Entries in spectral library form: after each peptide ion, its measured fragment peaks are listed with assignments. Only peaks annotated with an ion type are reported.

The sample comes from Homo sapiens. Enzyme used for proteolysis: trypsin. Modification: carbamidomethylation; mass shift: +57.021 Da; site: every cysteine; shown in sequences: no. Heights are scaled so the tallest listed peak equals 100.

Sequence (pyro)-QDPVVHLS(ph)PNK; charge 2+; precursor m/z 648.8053
324.113/24 (b3+)
423.189/100 (b4+)
486.784/44 (y9-H3PO4++)
525.203/24 (y4+)
540.322/58 (y5-H3PO4+)
593.286/38 (y10++)
640.288/32 (precursor-NH3++)
841.417/62 (b8-H3PO4+)
874.402/24 (y7+)
939.399/25 (b8+)
1053.500/26 (y9-NH3+)
1150.478/25 (b10+)
Assignment confidence: 99%

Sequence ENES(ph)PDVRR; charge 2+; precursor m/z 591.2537
321.686/3 (y5++)
420.720/2 (y7-H3PO4++)
430.289/4 (y3+)
442.158/1 (b4-H3PO4+)
526.734/2 (y8++)
542.263/100 (precursor-H3PO4++)
582.246/47 (precursor-H2O++)
642.367/6 (y5+)
654.241/2 (b6-H3PO4+)
752.210/2 (b6+)
753.307/2 (b7-H3PO4+)
909.411/1 (b8-H3PO4+)
Assignment confidence: 99%

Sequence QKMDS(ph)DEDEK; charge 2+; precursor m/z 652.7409
239.147/4 (b2-H2O+)
276.152/5 (y2+)
391.181/4 (y3+)
485.211/2 (b4-H2O+)
486.201/5 (b4-NH3+)
503.227/3 (b4+)
520.218/2 (y4+)
588.705/4 (y9++)
603.752/21 (precursor-H3PO4++)
635.256/2 (y5+)
643.733/54 (precursor-H2O++)
644.228/100 (precursor-NH3++)
704.277/10 (y6-H3PO4+)
768.229/2 (b6-NH3+)
802.259/3 (y6+)
819.300/8 (y7-H3PO4+)
896.303/2 (b7-H2O+)
950.344/5 (y8-H3PO4+)
1012.300/4 (b8-NH3+)
1048.315/8 (y8+)
Assignment confidence: 99%

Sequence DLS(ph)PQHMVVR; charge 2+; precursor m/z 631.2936
298.140/3 (b3-H3PO4+)
395.191/3 (b4-H3PO4+)
396.117/4 (b3+)
504.298/8 (y4+)
517.235/10 (y8++)
573.777/7 (y9++)
641.357/26 (y5+)
769.412/5 (y6+)
866.467/26 (y7+)
889.320/2 (b7+)
935.490/40 (y8-H3PO4+)
1033.452/2 (y8+)
1048.572/17 (y9-H3PO4+)
1261.578/100 (precursor+)
Assignment confidence: 99%